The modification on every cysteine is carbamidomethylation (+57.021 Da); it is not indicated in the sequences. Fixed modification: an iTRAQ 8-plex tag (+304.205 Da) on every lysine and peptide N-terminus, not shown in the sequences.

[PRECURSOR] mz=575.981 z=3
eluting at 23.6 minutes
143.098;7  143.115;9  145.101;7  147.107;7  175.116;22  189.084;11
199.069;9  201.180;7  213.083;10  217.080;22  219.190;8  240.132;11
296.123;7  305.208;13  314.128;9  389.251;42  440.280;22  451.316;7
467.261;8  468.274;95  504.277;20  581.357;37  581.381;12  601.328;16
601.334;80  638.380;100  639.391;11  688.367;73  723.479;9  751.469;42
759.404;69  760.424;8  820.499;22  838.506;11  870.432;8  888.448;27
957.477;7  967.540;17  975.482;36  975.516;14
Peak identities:
y1	175.116
y3	389.251
y4	504.277
y5	601.328
y6	688.367
y7	759.404
y8	888.448
y9	975.482
b1	468.274
b2	581.357
b3	638.380
b4	751.469
b5	838.506
b6	967.540
y8-H2O	870.432
y9-H2O	957.477
b5-H2O	820.499
a1	440.280
int. SE	217.080
ID: YIGLSEASPDTIR
Probability correct: 99%
Close rivals: none found
Mods: only the fixed ones
Chemical formula: C69[13C]7H124N19[15N]O25
Monoisotopic mass: 1724.9252 Da
Residues the ladder does not order: T11-I12

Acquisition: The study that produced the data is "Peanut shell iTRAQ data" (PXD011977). The sample material stems from Arachis hypogaea. Recorded for this sample: run type: fraction series; material: shell; extract: high-pH reversed-phase peptide fraction; itraq channels: mixed treatment conditions. enzyme=trypsin. The spectra were recorded on TripleTOF 5600.